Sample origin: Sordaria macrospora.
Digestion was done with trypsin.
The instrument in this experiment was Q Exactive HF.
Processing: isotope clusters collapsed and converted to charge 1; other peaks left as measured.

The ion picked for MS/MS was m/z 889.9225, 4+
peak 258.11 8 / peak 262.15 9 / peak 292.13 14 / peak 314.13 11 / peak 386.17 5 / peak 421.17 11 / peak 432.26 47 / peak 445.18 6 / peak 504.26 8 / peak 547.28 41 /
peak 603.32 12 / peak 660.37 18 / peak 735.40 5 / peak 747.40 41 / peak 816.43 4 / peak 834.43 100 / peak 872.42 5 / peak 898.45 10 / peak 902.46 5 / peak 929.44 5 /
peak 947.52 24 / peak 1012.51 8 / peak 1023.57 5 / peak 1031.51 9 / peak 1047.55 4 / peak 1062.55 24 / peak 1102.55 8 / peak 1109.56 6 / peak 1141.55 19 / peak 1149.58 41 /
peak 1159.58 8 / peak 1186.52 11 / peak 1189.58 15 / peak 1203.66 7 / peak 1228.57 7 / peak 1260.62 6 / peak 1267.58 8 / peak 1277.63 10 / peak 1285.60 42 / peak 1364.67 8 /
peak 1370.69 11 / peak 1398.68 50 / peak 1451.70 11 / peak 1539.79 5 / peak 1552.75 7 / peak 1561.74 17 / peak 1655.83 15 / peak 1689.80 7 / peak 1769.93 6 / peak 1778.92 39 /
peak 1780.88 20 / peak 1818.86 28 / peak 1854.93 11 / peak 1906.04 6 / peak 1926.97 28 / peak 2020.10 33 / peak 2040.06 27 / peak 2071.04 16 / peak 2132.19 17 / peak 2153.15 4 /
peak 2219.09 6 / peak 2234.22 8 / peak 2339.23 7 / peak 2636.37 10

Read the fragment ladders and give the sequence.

The precursor at m/z 889.9225, charge 4+, has a neutral mass of 3555.661 Da.

y series read C-terminus first; origin at water plus a proton (19.018):
y2 262.15: +243.13 = possibly D + K, or R + S (order not shown)
y4 432.26: +170.11 = possibly A + V, or G + L/I (order not shown)
y5 547.28: +115.02 = D
y6 660.37: +113.09 = L/I
y7 747.40: +87.03 = S
y8 834.43: +87.03 = S
y9 947.52: +113.09 = L/I
y10 1062.55: +115.03 = D
y11 1149.58: +87.03 = S
y12 1277.63: +128.05 = Q
y13 1364.67: +87.04 = S
y14 1451.70: +87.03 = S
y15 1552.75: +101.05 = T
From the final y ion to the full peptide (MH+): 2003.92 = a gap (residues unknown)

Series: b; read from: N-terminus; start: a proton (1.007):
b 735.40: +734.39 = a gap (residues unknown)
b 898.45: +163.05 = Y
b 1012.51: +114.06 = N
b 1141.55: +129.04 = E
b 1228.57: +87.02 = S
b 1285.60: +57.03 = G
b 1398.68: +113.08 = L/I
b 1561.74: +163.06 = Y
b 1689.80: +128.06 = Q
b 1818.86: +129.06 = E

Across the two ladders, b 1818.86 to the complement of y 1552.75: 186.07 = W

The steps fix {734.39}YNESGLYQEWTSSQSDLSSLD{170.11}{243.13}, where a mass stands for residues that they leave open. Any L could be I.

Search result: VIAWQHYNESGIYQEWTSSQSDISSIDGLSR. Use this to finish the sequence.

VIAWQH accounts for the 734.39 gap (calc. 734.386).
GL accounts for the 170.11 gap (calc. 170.106).
SR accounts for the 243.13 gap (calc. 243.133).
Peptide mass: 3555.654 Da (calculated).

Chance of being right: 99%
Ions assigned: y8 at 834.43 | b12 at 1398.68 | y4 at 432.26 | b11 at 1285.60 | y11 at 1149.58 | y7 at 747.40 | y5 at 547.28 | b15 at 1818.86 | y9 at 947.52 | y10 at 1062.55 | b9 at 1141.55 | y6 at 660.37 | b13 at 1561.74 | internal YQ at 292.13 | a12 at 1370.69 | y14 at 1451.70 | internal YQE at 421.17 | y12 at 1277.63 | b7 at 898.45 | y2 at 262.15 | internal QE at 258.11 | b8 at 1012.51 | y13 at 1364.67 | b11-H2O at 1267.58 | b10 at 1228.57 | b14 at 1689.80 | y15 at 1552.75 | y12-NH3 at 1260.62 | b6 at 735.40 | y8-H2O at 816.43